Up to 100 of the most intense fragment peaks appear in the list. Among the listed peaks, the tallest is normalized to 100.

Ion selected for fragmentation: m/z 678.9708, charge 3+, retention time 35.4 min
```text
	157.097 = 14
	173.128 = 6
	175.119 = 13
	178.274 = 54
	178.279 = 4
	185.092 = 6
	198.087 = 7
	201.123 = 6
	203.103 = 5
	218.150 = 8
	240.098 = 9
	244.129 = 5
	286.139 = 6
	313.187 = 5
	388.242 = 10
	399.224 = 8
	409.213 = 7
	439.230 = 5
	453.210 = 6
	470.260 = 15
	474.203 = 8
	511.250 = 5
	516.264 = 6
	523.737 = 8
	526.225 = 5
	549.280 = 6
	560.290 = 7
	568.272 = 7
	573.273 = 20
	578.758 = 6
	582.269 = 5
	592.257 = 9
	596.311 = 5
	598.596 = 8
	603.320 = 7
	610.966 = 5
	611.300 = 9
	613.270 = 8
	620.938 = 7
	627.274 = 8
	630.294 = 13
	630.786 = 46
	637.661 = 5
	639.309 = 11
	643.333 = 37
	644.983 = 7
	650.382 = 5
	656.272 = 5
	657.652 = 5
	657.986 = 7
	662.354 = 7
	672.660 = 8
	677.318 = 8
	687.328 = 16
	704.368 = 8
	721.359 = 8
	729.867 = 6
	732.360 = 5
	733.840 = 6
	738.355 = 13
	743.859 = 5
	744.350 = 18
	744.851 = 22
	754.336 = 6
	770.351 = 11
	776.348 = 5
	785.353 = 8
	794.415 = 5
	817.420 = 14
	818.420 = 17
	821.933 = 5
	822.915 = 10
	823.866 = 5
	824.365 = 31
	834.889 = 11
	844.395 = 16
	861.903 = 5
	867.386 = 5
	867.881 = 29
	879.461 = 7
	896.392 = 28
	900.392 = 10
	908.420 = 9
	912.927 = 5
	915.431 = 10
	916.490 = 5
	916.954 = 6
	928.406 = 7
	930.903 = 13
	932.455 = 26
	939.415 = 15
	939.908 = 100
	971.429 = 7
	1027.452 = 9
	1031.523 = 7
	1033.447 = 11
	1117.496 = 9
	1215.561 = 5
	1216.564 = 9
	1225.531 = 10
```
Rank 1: unidentified

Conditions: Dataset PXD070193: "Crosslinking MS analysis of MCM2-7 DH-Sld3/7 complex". Sample origin: Saccharomyces cerevisiae. Recorded for this sample: run type: fraction series; material: purified MCM2-7 double hexamer-Sld3/Sld7 protein complex; treatment: BS3 crosslinking; dose: 5 mM BS3; extract: tryptic peptides, size exclusion enriched crosslinked peptides; fraction: SEC fraction 10. The digesting enzyme was trypsin. Instrument used: Orbitrap Fusion Lumos.